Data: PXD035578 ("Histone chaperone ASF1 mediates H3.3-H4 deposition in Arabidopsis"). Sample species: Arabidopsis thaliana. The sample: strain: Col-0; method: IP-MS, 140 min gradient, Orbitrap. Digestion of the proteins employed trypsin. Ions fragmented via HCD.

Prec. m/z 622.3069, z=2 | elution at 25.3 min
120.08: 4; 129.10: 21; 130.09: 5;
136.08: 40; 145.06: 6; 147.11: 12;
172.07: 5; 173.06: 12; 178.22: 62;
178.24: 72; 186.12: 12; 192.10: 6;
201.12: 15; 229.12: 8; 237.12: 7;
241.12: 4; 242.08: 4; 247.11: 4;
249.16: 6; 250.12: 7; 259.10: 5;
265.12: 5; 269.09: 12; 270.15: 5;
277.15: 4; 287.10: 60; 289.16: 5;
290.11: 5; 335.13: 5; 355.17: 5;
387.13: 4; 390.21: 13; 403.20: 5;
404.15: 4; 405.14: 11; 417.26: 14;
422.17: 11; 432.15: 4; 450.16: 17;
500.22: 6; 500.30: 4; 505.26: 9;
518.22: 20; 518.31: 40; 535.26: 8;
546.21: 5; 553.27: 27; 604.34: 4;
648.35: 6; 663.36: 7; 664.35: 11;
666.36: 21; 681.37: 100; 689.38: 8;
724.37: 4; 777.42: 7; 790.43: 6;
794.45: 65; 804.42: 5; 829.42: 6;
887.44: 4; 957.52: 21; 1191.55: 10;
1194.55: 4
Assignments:
147.11  y1 +K
417.26  y4 +GGR
518.31  y5 +T
681.37  y6 +Y
794.45  y7 +L
957.52  y8 +Y
173.06  b2 +DG
287.10  b3 +N
450.16  b4 +Y
129.10  y1-H2O
130.09  y1-NH3
500.30  y5-H2O
663.36  y6-H2O
664.35  y6-NH3
777.42  y7-NH3
269.09  b3-H2O
432.15  b4-H2O
546.21  b5-NH3
145.06  a2
259.10  a3
422.17  a4
172.07  int. GN
237.12  int. YT-CO
247.11  int. YT-H2O
249.16  int. YL-CO
265.12  int. YT
277.15  int. YL
335.13  int. GNY
136.08  Imm-Y
Best hit: DGNYLYTGGRK - 0.99
PTMs: none | Precursor mass error: -0.0 ppm | Matched intensity: 56% | Bonds covered: 7 of 10 | Precursor neutral mass: 1242.599 Da | Stretches of unproven order: D1-G2, G8-R10